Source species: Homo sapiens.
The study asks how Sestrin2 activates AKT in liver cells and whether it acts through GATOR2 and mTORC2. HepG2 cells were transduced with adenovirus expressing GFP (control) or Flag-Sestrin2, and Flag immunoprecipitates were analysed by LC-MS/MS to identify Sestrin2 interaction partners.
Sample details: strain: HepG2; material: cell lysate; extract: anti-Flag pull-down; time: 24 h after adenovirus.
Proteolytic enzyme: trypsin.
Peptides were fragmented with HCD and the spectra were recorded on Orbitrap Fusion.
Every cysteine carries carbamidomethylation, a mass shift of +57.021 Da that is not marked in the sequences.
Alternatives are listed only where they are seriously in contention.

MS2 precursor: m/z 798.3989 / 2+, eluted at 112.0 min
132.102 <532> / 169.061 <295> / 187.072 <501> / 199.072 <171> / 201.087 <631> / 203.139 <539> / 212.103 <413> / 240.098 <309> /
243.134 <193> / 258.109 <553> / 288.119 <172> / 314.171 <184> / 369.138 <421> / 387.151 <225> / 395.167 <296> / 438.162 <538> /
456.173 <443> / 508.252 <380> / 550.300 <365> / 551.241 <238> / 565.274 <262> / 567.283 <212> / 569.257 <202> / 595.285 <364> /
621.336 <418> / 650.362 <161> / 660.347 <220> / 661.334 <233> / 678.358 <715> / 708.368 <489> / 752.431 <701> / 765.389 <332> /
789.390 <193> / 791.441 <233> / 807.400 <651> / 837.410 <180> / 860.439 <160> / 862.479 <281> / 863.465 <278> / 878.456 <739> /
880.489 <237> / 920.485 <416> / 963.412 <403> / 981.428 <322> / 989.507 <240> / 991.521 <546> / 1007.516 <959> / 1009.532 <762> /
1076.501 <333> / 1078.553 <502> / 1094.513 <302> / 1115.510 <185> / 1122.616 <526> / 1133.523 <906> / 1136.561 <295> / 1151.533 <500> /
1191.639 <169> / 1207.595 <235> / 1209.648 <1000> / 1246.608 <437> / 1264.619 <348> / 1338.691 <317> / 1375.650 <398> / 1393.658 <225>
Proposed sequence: EGAESLEQHLGLEAL
Estimated confidence: confident
Modifications: none
Molecular formula: C68H110N18O26
Calculated mass: 1594.7839 Da
Matched intensity: 61%
Bonds covered: 13 of 14
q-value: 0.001
Source protein: Sestrin-2 (SESN2, P58004)
Residues whose order the peaks leave open: E1-G2
Marked peaks: y11 1209.648; b11-18 1133.523; y9 1009.532; y7 752.431; int AE 201.087; b3 258.109; y9-18 991.521; y2 203.139; y1 132.102; y10 1122.616; b2 187.072; b11 1151.533; b5-18 456.173; b12-18 1246.608; b4-18 369.138; b9-18 963.412; b13-18 1375.650; int LEQH 508.252; b12 1264.619; b10-18 1076.501; b9 981.428; y12 1338.691; b3-18 240.098; b10 1094.513; int EQH 395.167; b2-18 169.061; y8-18 862.479; y8-17 863.465; y8 880.489; y12-17^2+ 661.334; b4 387.151; b13 1393.658; b6-18 569.257; int LE 243.134; parent-18^2+ 789.390; y3-18 314.171; int AES 288.119; y11-18 1191.639